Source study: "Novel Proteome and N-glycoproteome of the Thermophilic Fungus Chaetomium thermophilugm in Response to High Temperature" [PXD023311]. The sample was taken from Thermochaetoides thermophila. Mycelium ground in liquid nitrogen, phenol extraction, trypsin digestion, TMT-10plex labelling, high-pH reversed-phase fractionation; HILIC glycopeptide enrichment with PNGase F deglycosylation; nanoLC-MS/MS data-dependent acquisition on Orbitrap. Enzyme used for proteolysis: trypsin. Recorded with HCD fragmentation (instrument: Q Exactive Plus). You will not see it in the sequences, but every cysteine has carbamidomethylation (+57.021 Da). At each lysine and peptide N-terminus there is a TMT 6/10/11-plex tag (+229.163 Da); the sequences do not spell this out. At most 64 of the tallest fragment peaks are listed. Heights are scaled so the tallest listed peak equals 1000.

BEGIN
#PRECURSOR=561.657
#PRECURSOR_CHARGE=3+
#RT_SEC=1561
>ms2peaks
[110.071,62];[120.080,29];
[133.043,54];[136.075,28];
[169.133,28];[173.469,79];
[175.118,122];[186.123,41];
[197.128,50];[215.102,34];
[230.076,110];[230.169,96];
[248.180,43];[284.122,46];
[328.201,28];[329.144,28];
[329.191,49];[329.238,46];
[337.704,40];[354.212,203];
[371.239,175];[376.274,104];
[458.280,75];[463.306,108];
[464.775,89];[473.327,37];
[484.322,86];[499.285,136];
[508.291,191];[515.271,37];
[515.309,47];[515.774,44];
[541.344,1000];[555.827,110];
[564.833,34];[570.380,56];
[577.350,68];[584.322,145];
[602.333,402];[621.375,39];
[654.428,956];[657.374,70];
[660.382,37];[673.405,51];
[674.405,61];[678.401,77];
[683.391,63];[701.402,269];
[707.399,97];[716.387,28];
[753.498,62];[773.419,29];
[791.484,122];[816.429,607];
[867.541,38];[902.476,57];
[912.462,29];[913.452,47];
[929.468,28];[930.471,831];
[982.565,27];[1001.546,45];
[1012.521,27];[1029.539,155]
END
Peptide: VEGSVDNVIGLPVR (prob. 99%)
Modifications: only the fixed ones; Chemical formula: C71[13C]4H128N19[15N]O23; Calculated monoisotopic mass: 1681.9566 Da; Intensity explained: 74%; Backbone bonds with an ion: 11 of 13; Protein: threonine--tRNA ligase (CTHT_0060580, G0SF27); Location: 762-775; Precursor neutral mass: 1681.949 Da; Order not shown by the fragments: G3-S4, P12-V13
Marked peaks: 541.34 = y5, 654.43 = y6, 930.47 = b7, 816.43 = b6, 602.33 = b4, 701.40 = b5, 354.21 = y3-NH3, 371.24 = y3, 1029.54 = b8, 584.32 = b4-H2O, 175.12 = y1, 230.08 = int DN, 230.17 = cleaved tag, 484.32 = y4, 458.28 = b2, 683.39 = b5-H2O, 753.50 = y7, 902.48 = a7, 673.41 = a5, 197.13 = int PV, 913.45 = b7-NH3, 329.24 = b1, 1001.55 = a8, 186.12 = y3++, 867.54 = y8, 215.10 = int VD, 912.46 = b7-H2O, 329.14 = int VDN, 169.13 = int PV-CO, 982.57 = y9, 1012.52 = b8-NH3